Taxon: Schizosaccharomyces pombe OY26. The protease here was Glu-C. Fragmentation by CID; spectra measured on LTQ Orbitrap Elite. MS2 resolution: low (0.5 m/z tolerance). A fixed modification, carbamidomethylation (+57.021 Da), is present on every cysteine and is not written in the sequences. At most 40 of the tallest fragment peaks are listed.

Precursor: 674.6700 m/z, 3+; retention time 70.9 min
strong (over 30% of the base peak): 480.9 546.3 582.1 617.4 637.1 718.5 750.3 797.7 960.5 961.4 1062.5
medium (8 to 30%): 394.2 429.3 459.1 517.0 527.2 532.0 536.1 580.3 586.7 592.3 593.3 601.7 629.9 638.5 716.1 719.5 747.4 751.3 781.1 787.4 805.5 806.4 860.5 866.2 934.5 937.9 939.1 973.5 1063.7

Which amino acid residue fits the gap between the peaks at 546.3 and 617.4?
Difference 71.1, in line with alanine (A) (residue mass 71.0).

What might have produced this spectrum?
RYLIATSEQPISAYHSGE (near certain, 99%)

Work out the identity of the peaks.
{"y4": 429.3, "y9++": 480.9, "b9++": 532.0, "b4": 546.3, "b10++": 580.3, "y5": 592.3, "b5": 617.4, "b11++": 637.1, "b13++": 716.1, "b6": 718.5, "b6 iso1": 719.5, "y7": 750.3, "y7 iso1": 751.3, "b7-H2O": 787.4, "b14++": 797.7, "b7": 805.5, "b7 iso1": 806.4, "b15++": 866.2, "b8": 934.5, "b17++": 937.9, "y9": 960.5, "y9 iso1": 961.4, "b9": 1062.5, "b9 iso1": 1063.7}

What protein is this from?
Serine--tRNA ligase, cytoplasmic (SPAC29A4.15, O14018), residues 233 to 250.

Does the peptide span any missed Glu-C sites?
The chain stayed uncut after E8, which makes 1.

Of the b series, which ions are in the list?
b4, b5, b6, b7, b8, b9, b10, b11, b13, b14, b15 and b17.